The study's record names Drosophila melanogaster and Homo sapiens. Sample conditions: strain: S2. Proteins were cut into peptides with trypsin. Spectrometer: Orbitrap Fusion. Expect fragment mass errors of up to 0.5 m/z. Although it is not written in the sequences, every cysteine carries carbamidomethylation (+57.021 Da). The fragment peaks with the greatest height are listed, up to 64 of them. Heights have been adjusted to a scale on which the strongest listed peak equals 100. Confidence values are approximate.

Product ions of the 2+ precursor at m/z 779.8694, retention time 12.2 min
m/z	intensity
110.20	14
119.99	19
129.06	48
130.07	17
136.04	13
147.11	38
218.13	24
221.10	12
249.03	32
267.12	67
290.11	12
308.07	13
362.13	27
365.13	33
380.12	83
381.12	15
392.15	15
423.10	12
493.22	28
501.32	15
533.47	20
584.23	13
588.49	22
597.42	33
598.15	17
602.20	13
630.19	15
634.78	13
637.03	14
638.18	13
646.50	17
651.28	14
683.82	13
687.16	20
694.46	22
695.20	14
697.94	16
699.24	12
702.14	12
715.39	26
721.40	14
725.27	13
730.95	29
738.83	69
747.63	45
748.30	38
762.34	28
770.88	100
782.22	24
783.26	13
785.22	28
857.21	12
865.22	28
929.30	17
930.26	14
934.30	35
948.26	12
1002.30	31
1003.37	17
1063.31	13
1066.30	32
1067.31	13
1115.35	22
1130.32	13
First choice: EHLLHM(ox)GSASDFAK
Est. probability: 99%
Modified residues: oxidation on M6
Elemental formula: C67H103N19O22S
Calculated mass: 1557.7246 Da
Explained intensity: 44%
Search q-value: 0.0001
Organism: Drosophila melanogaster
Order not fixed by the main ion series: S8-D11
Matched peaks: 119.99 (imm. F) | 129.06 (y(1)-H2O) | 147.11 (y(1)) | 218.13 (y(2)) | 249.03 (b(2)-H2O) | 267.12 (b(2)) | 362.13 (b(3)-H2O) | 365.13 (y(3)) | 380.12 (b(3)) | 381.12 (b(3) iso1) | 493.22 (b(4)) | 602.20 (a(5)) | 630.19 (b(5)) | 715.39 (y(13)++) | 725.27 (y(7)) | 770.88 (precursor-H2O++) | 782.22 (y(8)) | 783.26 (y(8) iso1) | 929.30 (y(9)) | 1066.30 (y(10)) | 1067.31 (y(10) iso1)